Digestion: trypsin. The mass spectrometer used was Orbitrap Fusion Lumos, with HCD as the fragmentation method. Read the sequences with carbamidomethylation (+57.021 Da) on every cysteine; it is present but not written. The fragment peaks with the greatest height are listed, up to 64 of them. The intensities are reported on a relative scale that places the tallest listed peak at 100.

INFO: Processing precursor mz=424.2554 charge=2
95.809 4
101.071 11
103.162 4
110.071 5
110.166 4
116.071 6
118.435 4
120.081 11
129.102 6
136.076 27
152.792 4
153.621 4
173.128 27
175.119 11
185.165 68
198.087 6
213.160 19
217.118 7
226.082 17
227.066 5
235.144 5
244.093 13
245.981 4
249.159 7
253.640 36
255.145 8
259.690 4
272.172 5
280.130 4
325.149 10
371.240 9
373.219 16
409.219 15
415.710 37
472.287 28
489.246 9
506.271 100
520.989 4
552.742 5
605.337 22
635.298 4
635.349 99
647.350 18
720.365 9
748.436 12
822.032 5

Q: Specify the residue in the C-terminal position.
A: Residue: arginine (R).

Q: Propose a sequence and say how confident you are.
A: {"VLYVTPR": "firm"}

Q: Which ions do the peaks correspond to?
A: y1 at 175.119, y2 at 272.172, y3 at 373.219, y4 at 472.287, y5 at 635.349, y6 at 748.436, b2 at 213.160, y2-NH3 at 255.145, a2 at 185.165, immonium Y at 136.076

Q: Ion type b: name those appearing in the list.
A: b2.

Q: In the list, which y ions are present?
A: y1, y2, y3, y4, y5 and y6.